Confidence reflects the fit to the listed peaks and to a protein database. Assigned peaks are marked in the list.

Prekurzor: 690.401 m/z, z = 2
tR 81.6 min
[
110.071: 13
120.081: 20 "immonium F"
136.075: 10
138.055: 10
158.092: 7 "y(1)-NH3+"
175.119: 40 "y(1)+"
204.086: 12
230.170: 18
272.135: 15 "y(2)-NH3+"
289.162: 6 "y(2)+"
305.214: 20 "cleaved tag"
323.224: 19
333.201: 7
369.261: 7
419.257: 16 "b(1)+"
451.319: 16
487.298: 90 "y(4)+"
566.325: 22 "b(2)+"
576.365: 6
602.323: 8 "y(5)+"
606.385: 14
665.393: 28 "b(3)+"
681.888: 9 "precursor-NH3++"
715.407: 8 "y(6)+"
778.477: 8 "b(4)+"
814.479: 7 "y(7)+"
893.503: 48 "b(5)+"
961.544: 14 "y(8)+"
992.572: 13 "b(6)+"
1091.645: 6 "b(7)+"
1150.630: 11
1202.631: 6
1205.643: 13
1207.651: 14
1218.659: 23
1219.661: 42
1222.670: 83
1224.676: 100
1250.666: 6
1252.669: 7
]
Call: (tmtpro)-NFVIN(deam)VVNR 99%
Modified residues: a TMTpro tag on the N-terminus and deamidation on N5
Chemical formula: C56[13C]7H103N15[15N]2O17
Calculated monoisotopic mass: 1378.7893 Da
Order not shown by the fragments: none

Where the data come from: Sampled organism(s): Homo sapiens. Proteins were cut into peptides with trypsin. The mass spectrometer used was Orbitrap Exploris 480, with HCD as the fragmentation method.